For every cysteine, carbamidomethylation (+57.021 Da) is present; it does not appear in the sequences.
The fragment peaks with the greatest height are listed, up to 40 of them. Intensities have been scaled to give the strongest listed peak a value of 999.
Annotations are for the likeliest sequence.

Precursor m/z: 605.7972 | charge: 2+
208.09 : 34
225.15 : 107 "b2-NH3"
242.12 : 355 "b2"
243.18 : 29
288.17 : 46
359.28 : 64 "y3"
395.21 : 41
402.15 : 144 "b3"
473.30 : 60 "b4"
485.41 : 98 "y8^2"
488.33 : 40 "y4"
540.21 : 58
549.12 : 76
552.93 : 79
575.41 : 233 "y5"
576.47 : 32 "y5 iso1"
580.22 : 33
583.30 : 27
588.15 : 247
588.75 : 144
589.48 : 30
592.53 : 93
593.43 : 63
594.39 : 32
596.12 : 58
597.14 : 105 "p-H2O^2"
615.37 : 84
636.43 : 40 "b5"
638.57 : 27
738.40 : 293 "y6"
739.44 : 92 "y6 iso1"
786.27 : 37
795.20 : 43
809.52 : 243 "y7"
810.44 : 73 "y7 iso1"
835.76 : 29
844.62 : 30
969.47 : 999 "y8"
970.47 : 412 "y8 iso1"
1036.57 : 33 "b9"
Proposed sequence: LQCAYSEALR
Probability correct: 99%
Alternative assignments: -
Chemical formula: C51H83N15O17S; Monoisotopic mass: 1209.5812 Da; Mass error: -1.1 ppm; Intensity explained: 72%; Bonds covered: 7 of 9; Protein match: Uncharacterized protein (Tb05.6E7.850, Q57U79); Position in protein: 187-196; Protein's organism: Trypanosoma brucei; Observed mass: 1209.580 Da; Stretches of unproven order: L1-Q2, A8-L9

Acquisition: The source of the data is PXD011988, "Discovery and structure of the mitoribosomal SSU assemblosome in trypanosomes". Sample origin: Trypanosoma brucei brucei TREU927. Sample conditions: strain: TREU927; material: affinity-purified mitoribosomal small subunit assembly intermediate. Enzyme: trypsin. MS used: LTQ Orbitrap Elite. The fragment scans are low resolution (about ±0.5 m/z).